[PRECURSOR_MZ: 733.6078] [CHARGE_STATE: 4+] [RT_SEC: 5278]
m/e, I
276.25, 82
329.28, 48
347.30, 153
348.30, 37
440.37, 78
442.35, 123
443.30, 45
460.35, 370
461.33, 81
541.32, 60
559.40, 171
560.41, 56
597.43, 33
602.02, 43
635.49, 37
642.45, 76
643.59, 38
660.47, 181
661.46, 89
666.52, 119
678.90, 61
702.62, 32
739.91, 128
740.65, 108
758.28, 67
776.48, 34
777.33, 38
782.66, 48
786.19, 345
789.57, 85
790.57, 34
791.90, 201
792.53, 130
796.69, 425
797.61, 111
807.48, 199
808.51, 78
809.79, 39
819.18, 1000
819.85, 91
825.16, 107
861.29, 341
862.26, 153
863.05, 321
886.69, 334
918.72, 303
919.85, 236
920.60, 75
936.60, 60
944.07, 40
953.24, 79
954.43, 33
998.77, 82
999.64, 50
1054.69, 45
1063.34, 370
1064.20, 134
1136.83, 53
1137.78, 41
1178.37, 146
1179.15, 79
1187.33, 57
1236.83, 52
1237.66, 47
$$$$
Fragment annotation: 276.25 -> y2 +TR | 347.30 -> y3 +A | 460.35 -> y4 +L | 559.40 -> y5 +V | 660.47 -> y6 +T | 807.48 -> y7 +F | 936.60 -> y8 +E | 792.53 -> b5 | 602.02 -> b8++ +HLC(cam) | 666.52 -> b9++ +E | 739.91 -> b10++ +F | 796.69 -> b11++ +I | 861.29 -> b12++ +E | 918.72 -> b13++ +D | 998.77 -> b14++ +C(cam) | 1063.34 -> b15++ +E | 1187.33 -> b17++ +FT | 1236.83 -> b18++ +V | 329.28 -> y3-H2O | 442.35 -> y4-H2O | 541.32 -> y5-H2O | 642.45 -> y6-H2O | 789.57 -> y7-H2O | 791.90 -> y13-H2O++ | 1178.37 -> b17-H2O++ | 461.33 -> y4 isotope | 560.41 -> y5 isotope | 643.59 -> y6-H2O isotope | 661.46 -> y6 isotope | 808.51 -> y7 isotope
Possible sequences:
1. (itraq8)-ETGLSHLC(cam)EFIEDC(cam)EFTVLATR (0.99)
Explained intensity: 52%
Bond coverage: 14 of 21
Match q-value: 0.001
Protein match: Coatomer subunit gamma-1 (Copg1, Q4AEF8)

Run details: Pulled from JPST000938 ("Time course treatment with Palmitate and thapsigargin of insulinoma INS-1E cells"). The sample was taken from Rattus rattus. The sample: material: INS-1E insulinoma cells; strain: INS-1E. The proteins underwent trypsin digestion. How were the spectra acquired? On LTQ Orbitrap Velos, using CID. MS2 resolution: low (0.5 m/z tolerance).